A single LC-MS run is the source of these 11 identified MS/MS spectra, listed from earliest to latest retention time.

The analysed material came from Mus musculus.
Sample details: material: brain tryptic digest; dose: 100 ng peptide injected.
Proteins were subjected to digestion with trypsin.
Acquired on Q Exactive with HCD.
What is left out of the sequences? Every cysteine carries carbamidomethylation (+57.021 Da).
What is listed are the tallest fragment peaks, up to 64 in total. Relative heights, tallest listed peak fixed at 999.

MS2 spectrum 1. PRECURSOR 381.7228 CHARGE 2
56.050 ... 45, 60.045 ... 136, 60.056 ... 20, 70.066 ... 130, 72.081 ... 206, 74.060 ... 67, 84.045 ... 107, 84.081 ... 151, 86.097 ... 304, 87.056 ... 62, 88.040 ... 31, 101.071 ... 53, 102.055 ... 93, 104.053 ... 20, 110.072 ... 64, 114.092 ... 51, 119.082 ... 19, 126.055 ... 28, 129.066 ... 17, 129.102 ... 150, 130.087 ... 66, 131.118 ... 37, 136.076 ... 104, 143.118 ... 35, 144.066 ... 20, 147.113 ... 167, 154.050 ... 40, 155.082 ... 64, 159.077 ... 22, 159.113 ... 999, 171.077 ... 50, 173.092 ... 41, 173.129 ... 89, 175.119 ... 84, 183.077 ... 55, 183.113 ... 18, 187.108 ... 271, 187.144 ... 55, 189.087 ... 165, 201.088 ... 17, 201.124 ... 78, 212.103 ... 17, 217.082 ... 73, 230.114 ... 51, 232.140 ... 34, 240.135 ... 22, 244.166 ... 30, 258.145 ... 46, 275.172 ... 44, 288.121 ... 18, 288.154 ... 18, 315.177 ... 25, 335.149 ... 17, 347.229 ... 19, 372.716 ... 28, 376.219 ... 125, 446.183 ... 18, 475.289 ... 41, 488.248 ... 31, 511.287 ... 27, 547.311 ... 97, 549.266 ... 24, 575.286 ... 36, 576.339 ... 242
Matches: {"SVTVTQK": "98%"}
Elemental formula: C32H59N9O12; Calculated monoisotopic mass: 761.4283 Da; Mass error: +3.6 ppm; Cleavages seen: 5 of 6; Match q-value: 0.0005; Source protein: Neurofilament medium polypeptide (Nefm, P08553); Order taken from the database: S1-V2
Interpreted peaks:
a2 159.113
b2 187.108
y5 576.339
imm. V 72.081
y1 147.113
imm. K-NH3 84.081
y1-H2O 129.102
a1 60.045
y3 376.219
imm. Q-NH3 84.045
internal VT-CO 173.129
internal VT 201.124
imm. T 74.060
y1-NH3 130.087
imm. Q 101.071
internal TQ 230.114
y2-NH3 258.145
y2 275.172
y4 475.289
precursor-H2O^2+ 372.716
internal VT-H2O 183.113
b3 288.154
internal TQ-H2O 212.103

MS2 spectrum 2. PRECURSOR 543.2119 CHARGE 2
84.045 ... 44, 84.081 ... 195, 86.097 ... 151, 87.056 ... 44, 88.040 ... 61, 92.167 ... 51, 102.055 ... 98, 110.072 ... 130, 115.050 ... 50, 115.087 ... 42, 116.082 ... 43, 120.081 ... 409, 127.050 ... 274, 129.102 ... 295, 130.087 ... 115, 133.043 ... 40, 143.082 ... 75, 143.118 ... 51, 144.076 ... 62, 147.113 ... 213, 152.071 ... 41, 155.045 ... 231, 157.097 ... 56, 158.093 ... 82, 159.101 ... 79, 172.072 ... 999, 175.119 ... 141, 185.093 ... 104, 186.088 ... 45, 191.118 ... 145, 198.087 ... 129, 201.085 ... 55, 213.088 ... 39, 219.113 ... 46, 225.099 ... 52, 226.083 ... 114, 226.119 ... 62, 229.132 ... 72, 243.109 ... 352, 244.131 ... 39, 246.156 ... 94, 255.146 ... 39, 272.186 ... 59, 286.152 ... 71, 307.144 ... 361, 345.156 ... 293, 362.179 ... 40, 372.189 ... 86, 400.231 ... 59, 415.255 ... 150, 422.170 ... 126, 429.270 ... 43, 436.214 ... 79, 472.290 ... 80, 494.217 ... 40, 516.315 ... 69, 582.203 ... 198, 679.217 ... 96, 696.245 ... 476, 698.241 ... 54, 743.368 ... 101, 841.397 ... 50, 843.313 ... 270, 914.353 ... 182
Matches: {"GNAFNCDCK": "99%"}
Elemental formula: C42H64N14O16S2; Calculated monoisotopic mass: 1084.4066 Da; Mass error: +2.4 ppm; Cleavages seen: 7 of 8; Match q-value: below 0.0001; Source protein: Leucine-rich glioma-inactivated protein 1 (Lgi1, Q9JIA1); Order taken from the database: G1-N2
Interpreted peaks:
b2 172.072
y5 696.245
imm. F 120.081
y2 307.144
b3 243.109
y1-H2O 129.102
y6 843.313
b2-NH3 155.045
y1 147.113
y4 582.203
imm. K-NH3 84.081
y7 914.353
internal AF-CO 191.118
y3 422.170
y1-NH3 130.087
b3-NH3 226.083
y5-NH3 679.217
internal NA-CO 158.093
a2 144.076
imm. D 88.040
b3-H2O 225.099
internal AF 219.113
internal NA 186.088
imm. N 87.056
imm. C(cam) 133.043

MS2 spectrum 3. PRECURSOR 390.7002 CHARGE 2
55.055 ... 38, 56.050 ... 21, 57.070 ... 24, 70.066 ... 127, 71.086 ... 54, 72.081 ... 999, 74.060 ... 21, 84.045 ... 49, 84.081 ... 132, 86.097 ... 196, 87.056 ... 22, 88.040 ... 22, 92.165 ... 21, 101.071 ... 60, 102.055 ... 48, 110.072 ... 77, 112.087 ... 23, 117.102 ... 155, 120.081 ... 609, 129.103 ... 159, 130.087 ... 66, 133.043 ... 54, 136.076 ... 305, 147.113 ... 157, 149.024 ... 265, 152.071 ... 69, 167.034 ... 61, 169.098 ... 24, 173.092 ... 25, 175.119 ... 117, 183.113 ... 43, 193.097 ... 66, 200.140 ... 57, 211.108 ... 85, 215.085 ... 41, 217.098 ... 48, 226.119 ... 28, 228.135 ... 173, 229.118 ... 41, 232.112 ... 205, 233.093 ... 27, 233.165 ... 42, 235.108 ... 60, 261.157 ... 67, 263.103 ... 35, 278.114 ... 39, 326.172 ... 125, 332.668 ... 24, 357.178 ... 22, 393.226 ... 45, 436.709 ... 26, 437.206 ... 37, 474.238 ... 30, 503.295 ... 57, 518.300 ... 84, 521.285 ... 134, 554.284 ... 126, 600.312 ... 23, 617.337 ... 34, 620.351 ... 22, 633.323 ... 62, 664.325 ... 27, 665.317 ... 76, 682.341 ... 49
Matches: {"FDSGLNK": "95%"}
Elemental formula: C34H53N9O12; Calculated monoisotopic mass: 779.3814 Da; Mass error: +5.7 ppm; Cleavages seen: 4 of 6; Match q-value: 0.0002; Source protein: Sodium/potassium-transporting ATPase subunit beta-3 (Atp1b3, P97370); Order taken from the database: S3-L5
Interpreted peaks:
imm. F 120.081
imm. L/I 86.097
y1-H2O 129.103
y1 147.113
imm. K-NH3 84.081
y5 518.300
y2 261.157
y1-NH3 130.087
y6 633.323
a2 235.108
b2 263.103
imm. D 88.040
imm. N 87.056

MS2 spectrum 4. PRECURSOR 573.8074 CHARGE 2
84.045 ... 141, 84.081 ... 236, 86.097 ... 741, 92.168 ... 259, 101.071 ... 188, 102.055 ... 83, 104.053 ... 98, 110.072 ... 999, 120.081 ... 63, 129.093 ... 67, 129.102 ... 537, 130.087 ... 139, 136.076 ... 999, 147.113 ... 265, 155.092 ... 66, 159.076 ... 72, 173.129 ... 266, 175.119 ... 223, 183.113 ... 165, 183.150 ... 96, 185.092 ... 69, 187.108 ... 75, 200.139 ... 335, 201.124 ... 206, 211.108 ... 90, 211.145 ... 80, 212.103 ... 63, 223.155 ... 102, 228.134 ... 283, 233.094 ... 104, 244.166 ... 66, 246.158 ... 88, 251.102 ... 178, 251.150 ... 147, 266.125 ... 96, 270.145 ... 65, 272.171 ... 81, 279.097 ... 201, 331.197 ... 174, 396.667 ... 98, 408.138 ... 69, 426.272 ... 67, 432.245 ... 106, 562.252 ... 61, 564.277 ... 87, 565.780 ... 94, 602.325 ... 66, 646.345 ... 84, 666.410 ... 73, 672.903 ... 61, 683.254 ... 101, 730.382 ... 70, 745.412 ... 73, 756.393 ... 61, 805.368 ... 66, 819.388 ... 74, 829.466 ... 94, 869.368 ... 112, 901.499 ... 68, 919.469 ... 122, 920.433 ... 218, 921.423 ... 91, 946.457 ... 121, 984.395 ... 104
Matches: {"LNSSVVDTPSK": "99%"}
Elemental formula: C48H83N13O19; Calculated monoisotopic mass: 1145.5928 Da; Mass error: +6.5 ppm; Cleavages seen: 6 of 10; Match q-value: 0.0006; Source protein: ubiquitinyl hydrolase 1 (Usp31, E9Q6Y8); Order taken from the database: L1-N2, V6-D7, P9-S10
Interpreted peaks:
imm. L/I 86.097
y1-H2O 129.102
a2 200.139
b2 228.134
y1 147.113
imm. K-NH3 84.081
y3 331.197
y1-NH3 130.087
y9 919.469
y4 432.245
b2-NH3 211.108
y6 646.345
y7 745.412

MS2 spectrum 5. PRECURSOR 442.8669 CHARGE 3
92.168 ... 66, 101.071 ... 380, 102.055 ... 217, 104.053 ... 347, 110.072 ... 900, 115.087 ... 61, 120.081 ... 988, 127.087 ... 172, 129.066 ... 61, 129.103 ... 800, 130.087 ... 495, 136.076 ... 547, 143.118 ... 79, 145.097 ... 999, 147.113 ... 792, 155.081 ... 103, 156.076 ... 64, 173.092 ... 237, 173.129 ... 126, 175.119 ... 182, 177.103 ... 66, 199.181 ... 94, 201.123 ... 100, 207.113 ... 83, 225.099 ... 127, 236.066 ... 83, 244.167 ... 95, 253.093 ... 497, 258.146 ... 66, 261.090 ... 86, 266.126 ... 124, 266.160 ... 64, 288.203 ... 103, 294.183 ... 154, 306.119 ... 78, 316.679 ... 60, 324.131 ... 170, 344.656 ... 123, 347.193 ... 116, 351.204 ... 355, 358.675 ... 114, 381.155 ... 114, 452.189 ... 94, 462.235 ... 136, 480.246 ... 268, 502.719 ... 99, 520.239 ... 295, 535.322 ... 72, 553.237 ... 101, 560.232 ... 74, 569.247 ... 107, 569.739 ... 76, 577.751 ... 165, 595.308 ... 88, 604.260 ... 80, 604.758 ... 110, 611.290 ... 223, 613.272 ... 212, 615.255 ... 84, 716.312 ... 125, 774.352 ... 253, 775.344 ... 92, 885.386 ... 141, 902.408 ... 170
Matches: {"TADHQYMEGFK": "99%"}
Elemental formula: C58H83N15O19S; Calculated monoisotopic mass: 1325.5710 Da; Mass error: +5.9 ppm; Cleavages seen: 10 of 10; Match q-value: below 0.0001; Source protein: Hsp90 co-chaperone Cdc37 (Cdc37, Q61081); Order taken from the database: none
Interpreted peaks:
a2 145.097
imm. F 120.081
imm. H 110.072
y1-H2O 129.103
y1 147.113
imm. Y 136.076
internal DH 253.093
y1-NH3 130.087
imm. Q 101.071
y3 351.204
imm. M 104.053
y8^2+ 520.239
y4 480.246
y6 774.352
b2 173.092
y5 611.290
imm. E 102.055
y10^2+ 613.272
internal ADH 324.131
y7 902.408
y9^2+ 577.751
y2 294.183
y7-NH3 885.386
y4-H2O 462.235
internal DH-CO 225.099
internal HQ 266.126
internal DHQ 381.155
y10-NH3^2+ 604.758
b2-H2O 155.081
b5 553.237
internal ADHQ 452.189
internal ME 261.090
y10-H2O^2+ 604.260
internal HQYM 560.232

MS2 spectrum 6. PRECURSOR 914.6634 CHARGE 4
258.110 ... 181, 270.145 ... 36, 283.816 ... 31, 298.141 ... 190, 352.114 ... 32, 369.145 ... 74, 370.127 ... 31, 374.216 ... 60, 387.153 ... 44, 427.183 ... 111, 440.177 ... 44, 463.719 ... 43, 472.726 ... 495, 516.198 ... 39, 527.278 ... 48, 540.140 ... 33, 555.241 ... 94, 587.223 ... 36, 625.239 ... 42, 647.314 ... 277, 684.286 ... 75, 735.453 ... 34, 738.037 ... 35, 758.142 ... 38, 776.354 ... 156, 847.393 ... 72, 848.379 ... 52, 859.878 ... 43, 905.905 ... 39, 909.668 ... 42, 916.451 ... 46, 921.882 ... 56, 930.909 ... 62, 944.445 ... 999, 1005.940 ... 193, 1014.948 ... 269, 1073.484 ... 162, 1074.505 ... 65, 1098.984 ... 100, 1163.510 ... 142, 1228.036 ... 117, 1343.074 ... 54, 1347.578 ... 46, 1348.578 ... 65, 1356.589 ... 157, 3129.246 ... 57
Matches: {"EQEAEKVDEEEGEKTEPAPAEEQEPAEGTDQAR": "90%"}
Elemental formula: C148H231N41O67; Calculated monoisotopic mass: 3654.5929 Da; Mass error: +8.6 ppm; Cleavages seen: 14 of 32; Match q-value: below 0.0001; Source protein: A-kinase anchor protein 12 (Akap12, Q9WTQ5); Order taken from the database: E1-Q2, A4-E5, K6-E16, P17-A18, P19-A20, G28-D30, Q31-R33
Interpreted peaks:
y9 944.445
y9^2+ 472.726
y6 647.314
b18^2+ 1014.948
b18-H2O^2+ 1005.940
internal EPA 298.141
b2 258.110
y10 1073.484
b24^2+ 1356.589
y7 776.354
b21^2+ 1163.510
b22^2+ 1228.036
internal PAEE 427.183
b20^2+ 1098.984
internal PAEEQ 555.241
internal PAEEQE 684.286
b3-H2O 369.145
y8 847.393
b16^2+ 930.909
y3 374.216
b24-H2O^2+ 1347.578
b4-H2O 440.177
b3 387.153
y9-H2O^2+ 463.719
internal EEQE 516.198
b5 587.223
b3-NH3 370.127

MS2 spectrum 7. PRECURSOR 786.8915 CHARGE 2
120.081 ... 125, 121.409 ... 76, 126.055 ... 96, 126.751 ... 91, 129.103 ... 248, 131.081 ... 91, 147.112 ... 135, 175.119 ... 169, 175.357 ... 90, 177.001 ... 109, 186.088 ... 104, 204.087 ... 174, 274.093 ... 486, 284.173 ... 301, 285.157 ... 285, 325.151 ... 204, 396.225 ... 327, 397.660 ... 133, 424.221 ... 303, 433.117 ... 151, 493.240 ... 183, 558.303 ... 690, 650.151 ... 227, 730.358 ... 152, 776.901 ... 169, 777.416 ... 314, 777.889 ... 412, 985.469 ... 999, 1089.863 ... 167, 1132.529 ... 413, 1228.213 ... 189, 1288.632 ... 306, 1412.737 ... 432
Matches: {"QGVGVFPSQDPAQSR": "90%"}
Elemental formula: C67H105N21O23; Calculated monoisotopic mass: 1571.7692 Da; Mass error: -0.5 ppm; Cleavages seen: 5 of 14; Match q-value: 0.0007; Source protein: Isoform 2 of Synergin gamma (Synrg, Q5SV85-2); Order taken from the database: Q1-G2, G4-F6, P7-D10, P11-S14
Interpreted peaks:
y9 985.469
y5 558.303
precursor-H2O^2+ 777.889
y12 1288.632
b5-NH3 424.221
b3 285.157
b4-NH3 325.151
y9^2+ 493.240
y1 175.119
imm. F 120.081
b2 186.088

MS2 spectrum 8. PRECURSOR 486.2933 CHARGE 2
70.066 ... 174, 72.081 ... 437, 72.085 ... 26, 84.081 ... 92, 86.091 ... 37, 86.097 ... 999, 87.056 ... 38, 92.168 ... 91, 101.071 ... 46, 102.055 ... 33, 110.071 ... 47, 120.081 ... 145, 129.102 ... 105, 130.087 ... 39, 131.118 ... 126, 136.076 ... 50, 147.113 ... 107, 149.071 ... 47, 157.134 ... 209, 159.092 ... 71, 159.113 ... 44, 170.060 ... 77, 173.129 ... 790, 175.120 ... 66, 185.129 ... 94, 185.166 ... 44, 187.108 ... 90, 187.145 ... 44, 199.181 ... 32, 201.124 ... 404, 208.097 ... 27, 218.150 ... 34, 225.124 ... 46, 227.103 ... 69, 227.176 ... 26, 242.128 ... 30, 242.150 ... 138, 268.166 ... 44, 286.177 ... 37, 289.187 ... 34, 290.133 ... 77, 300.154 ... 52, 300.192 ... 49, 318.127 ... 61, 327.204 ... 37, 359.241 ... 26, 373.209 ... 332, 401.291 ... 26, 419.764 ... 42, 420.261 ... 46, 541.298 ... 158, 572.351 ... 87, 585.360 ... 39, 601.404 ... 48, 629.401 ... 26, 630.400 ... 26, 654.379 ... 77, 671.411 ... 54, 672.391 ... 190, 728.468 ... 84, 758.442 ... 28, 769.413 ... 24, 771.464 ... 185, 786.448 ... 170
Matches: {"SLVSVLPEK": "98%"}
Elemental formula: C44H78N10O14; Calculated monoisotopic mass: 970.5699 Da; Mass error: +2.2 ppm; Cleavages seen: 5 of 8; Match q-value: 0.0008; Source protein: Protein piccolo (Pclo, Q9QYX7); Order taken from the database: S1-L2, V5-L6, P7-E8
Interpreted peaks:
imm. L/I 86.097
a2 173.129
imm. V 72.081
b2 201.124
y3 373.209
y6 672.391
y7 771.464
imm. P 70.066
y1 147.113
y1-H2O 129.102
imm. K-NH3 84.081
internal VS 187.108
y6-H2O 654.379
internal PE 227.103
b3 300.192
internal VS-CO 159.113
internal VSV-H2O 268.166
y5 585.360
y1-NH3 130.087
internal VSV 286.177
imm. E 102.055

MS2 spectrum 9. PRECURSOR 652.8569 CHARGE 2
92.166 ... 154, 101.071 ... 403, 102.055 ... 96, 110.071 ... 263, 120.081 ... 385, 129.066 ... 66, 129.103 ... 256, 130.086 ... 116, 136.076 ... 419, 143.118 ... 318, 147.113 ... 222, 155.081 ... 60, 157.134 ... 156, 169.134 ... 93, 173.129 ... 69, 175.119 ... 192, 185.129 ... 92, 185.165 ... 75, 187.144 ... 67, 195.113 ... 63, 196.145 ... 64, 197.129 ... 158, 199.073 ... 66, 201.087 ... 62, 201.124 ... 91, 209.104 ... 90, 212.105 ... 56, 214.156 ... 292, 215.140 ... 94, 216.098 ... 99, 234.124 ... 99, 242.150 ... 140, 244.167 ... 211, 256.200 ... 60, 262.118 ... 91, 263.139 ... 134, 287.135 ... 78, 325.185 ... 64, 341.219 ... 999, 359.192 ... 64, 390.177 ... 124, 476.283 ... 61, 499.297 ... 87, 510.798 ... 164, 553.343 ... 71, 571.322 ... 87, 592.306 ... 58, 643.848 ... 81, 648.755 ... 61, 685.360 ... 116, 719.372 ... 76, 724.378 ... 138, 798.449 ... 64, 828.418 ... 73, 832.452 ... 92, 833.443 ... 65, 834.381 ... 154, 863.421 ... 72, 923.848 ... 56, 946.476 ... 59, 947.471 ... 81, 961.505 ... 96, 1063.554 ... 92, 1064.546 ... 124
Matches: {"QIYGQNFIPPK": "90%"}
Elemental formula: C62H93N15O16; Calculated monoisotopic mass: 1303.6925 Da; Mass error: +5.2 ppm; Cleavages seen: 4 of 10; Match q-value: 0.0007; Source protein: Calcium-transporting ATPase (Atp2b3, Q0VF55); Order taken from the database: Q1-I2, Y3-I8
Interpreted peaks:
y3 341.219
imm. Y 136.076
a1 101.071
imm. F 120.081
a2 214.156
y1-H2O 129.103
y1 147.113
y2 244.167
b7-NH3 834.381
b2 242.150
internal QNF 390.177
y1-NH3 130.086
internal NF-CO 234.124
y9 1063.554
internal NF 262.118
precursor-H2O^2+ 643.848
b8-NH3 947.471
internal PP 195.113
b8-H2O 946.476

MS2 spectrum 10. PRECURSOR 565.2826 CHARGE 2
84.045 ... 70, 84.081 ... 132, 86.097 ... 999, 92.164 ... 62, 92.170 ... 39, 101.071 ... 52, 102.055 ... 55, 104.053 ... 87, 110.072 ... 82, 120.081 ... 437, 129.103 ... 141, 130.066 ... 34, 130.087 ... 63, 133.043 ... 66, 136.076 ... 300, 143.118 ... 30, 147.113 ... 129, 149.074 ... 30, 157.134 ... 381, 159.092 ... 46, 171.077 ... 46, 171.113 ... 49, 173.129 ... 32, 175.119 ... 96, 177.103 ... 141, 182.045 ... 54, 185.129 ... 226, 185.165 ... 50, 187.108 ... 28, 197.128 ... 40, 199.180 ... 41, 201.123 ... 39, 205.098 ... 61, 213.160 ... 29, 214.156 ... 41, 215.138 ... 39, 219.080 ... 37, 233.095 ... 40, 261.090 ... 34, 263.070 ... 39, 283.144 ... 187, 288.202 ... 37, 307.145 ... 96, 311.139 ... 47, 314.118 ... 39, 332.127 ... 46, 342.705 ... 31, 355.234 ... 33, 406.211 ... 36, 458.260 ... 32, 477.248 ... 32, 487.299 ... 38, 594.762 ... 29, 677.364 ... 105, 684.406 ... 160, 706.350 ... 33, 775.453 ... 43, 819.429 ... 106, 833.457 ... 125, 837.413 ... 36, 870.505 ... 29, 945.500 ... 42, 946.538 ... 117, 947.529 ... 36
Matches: {"YFLEEMGIK": "90%"}
Elemental formula: C53H80N10O15S; Calculated monoisotopic mass: 1128.5525 Da; Mass error: -1.7 ppm; Cleavages seen: 3 of 8; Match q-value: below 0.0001; Source protein: Vascular cell adhesion protein 1 (Vcam1, P29533); Order taken from the database: Y1-F2, E4-I8
Interpreted peaks:
imm. L/I 86.097
imm. F 120.081
imm. Y 136.076
a2 283.144
y1-H2O 129.103
imm. K-NH3 84.081
y1 147.113
y7 819.429
imm. M 104.053
imm. E-H2O 84.045
y1-NH3 130.087
imm. E 102.055
internal GI 171.113
b2 311.139
internal EM-CO 233.095
b3-H2O 406.211
internal EM 261.090
y6 706.350
internal GI-CO 143.118

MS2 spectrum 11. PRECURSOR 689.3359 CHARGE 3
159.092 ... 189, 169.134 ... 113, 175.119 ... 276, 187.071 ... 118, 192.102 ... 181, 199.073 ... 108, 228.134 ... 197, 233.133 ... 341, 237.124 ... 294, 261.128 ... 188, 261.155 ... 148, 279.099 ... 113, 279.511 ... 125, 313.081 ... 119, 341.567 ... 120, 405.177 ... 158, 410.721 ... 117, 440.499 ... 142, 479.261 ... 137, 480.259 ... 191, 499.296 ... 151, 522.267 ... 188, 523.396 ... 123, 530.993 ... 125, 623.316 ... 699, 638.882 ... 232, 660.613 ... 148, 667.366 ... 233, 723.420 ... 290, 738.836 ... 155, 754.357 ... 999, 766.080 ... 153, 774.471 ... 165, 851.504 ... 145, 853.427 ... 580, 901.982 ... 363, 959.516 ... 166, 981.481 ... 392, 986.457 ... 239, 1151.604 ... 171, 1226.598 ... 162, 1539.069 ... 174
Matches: {"YTSALTYDAVQVMTEAFR": "90%"}
Elemental formula: C92H140N22O30S; Calculated monoisotopic mass: 2064.9826 Da; Mass error: +1.6 ppm; Cleavages seen: 8 of 17; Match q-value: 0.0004; Source protein: Glutamate receptor 2 (Gria2, P23819); Order taken from the database: Y1-D8, E15-F17
Interpreted peaks:
y6 754.357
y5 623.316
y7 853.427
y8 981.481
a2 237.124
y1 175.119
b9 986.457
internal VQ 228.134
y4 522.267
y10 1151.604
b4-H2O 405.177
internal DA 187.071
internal YD 279.099